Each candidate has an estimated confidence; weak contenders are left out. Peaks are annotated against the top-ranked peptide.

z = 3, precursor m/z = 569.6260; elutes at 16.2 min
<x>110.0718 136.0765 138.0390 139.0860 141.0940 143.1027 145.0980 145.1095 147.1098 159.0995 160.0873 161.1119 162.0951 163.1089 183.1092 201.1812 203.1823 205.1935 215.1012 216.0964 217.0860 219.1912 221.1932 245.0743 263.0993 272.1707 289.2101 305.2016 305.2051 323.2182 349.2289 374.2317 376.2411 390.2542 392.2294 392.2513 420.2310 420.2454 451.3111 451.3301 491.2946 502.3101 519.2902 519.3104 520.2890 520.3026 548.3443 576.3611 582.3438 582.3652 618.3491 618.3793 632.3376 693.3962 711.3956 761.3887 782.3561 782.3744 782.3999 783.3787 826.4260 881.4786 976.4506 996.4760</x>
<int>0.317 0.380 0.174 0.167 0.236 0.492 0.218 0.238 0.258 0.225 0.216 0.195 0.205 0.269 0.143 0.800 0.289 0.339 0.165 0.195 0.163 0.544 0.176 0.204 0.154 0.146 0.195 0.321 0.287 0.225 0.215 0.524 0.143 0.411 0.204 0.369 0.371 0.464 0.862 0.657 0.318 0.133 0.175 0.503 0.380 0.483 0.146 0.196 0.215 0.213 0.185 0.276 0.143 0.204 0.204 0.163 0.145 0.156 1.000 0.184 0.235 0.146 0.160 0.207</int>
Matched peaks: 451.31 y1; 582.37 y2; 711.40 y3; 826.43 y4; 392.25 b1; 520.30 b2; 782.40 b4; 881.48 b5; 996.48 b6; 693.40 y3-H2O
Top candidate: [+304.2054]-SQFDVDEMK[+304.2054]
Est. probability: 0.99
Formula: C60[13C]14H119N17[15N]2O24S | Precursor mass error: -14.3 ppm | Explained intensity: 21% | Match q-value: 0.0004 | From protein: Acyl-coenzyme A oxidase (Ahy_A01g002915, A0A445ES50) | Protein positions: 14-22 | Taxon: Arachis hypogaea | Precursor neutral mass: 1705.856 Da

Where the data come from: The origin of the sample is Arachis hypogaea. Sample conditions: run type: fraction series; material: shell; extract: high-pH reversed-phase peptide fraction; itraq channels: mixed treatment conditions. Proteins were subjected to digestion with trypsin. The data come from TripleTOF 5600.